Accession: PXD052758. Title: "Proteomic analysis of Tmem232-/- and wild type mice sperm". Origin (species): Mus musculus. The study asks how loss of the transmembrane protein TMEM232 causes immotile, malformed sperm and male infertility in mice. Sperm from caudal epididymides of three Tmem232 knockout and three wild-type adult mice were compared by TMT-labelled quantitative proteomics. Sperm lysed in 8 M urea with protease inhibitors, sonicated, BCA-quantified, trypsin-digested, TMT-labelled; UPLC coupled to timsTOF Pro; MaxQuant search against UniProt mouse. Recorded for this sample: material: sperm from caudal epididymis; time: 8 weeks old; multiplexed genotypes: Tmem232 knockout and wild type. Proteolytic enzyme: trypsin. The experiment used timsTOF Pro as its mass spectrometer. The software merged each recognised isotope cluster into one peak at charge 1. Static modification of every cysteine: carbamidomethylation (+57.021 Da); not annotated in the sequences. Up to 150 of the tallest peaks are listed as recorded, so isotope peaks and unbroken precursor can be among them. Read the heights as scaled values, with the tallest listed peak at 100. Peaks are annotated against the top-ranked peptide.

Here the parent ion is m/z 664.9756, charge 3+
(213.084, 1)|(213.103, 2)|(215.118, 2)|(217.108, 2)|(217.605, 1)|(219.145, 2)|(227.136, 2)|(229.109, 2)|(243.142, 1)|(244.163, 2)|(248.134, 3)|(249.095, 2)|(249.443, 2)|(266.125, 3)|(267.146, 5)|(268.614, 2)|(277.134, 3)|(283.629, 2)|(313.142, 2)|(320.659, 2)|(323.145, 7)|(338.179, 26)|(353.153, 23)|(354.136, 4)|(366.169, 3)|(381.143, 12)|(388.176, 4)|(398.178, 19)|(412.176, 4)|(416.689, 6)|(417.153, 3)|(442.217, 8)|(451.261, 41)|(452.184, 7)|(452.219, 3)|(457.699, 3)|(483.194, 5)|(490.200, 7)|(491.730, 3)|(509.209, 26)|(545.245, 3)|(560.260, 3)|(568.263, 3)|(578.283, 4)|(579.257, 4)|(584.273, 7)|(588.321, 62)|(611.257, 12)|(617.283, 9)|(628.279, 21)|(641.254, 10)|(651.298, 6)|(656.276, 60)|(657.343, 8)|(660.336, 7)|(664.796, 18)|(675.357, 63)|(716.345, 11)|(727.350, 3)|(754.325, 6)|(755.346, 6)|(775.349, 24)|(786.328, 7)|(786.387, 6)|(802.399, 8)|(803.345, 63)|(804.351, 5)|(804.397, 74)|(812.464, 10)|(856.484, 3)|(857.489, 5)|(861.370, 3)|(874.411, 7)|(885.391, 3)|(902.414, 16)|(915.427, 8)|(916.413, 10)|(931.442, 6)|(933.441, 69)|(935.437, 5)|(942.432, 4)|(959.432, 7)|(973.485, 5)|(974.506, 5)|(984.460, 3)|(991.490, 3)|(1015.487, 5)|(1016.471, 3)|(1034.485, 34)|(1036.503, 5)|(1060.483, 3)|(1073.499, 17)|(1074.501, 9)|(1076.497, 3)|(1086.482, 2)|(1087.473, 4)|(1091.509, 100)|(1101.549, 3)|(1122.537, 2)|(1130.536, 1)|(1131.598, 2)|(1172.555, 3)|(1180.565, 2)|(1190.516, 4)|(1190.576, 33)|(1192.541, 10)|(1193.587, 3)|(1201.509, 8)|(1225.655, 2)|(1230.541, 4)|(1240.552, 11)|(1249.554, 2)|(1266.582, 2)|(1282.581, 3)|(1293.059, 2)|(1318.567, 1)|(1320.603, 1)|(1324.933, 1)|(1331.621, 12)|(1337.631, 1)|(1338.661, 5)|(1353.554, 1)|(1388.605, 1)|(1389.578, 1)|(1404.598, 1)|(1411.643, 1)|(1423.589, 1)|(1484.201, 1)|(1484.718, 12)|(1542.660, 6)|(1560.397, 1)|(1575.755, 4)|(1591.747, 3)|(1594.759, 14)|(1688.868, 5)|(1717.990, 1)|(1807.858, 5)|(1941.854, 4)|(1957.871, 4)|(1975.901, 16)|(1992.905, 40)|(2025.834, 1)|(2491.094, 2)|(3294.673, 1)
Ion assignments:
338.179  y2 +YR
451.261  y3 +I
588.321  y4 +H
675.357  y5 +S
804.397  y6 +E
933.441  y7 +E
1034.485  y8 +T
1091.509  y9 +G
1190.576  y10 +V
1337.631  y11 +F
1484.718  y12 +F
509.209  b5
656.276  b6 +F
803.345  b7 +F
902.414  b8 +V
959.432  b9 +G
1060.483  b10 +T
1318.567  b12 +EE
1542.660  b14 +SH
657.343  y5-H2O
786.387  y6-H2O
915.427  y7-H2O
916.413  y7-NH3
1016.471  y8-H2O
1073.499  y9-H2O
1172.555  y10-H2O
1594.759  y13-H2O
885.391  b8-NH3
628.279  a6
775.349  a7
931.442  a9
1992.905  prec
266.125  HQ internal
323.145  GHQ internal
452.184  EGHQ internal
560.260  HQFF internal
804.351  b7 M+1
1074.501  y9-H2O M+1
Match: GEGHQFFVGTEESHIYR
Est. probability: 99%
Elemental formula: C89H125N25O28
Theoretical neutral mass: 1991.9126 Da
Error: -3.8 ppm
Bond coverage: 11 of 16
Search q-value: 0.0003
From protein: Cilia- and flagella-associated protein 52 (Cfap52, Q5F201)
Organism: Mus musculus
Order taken from the database: G1-Q5, Y16-R17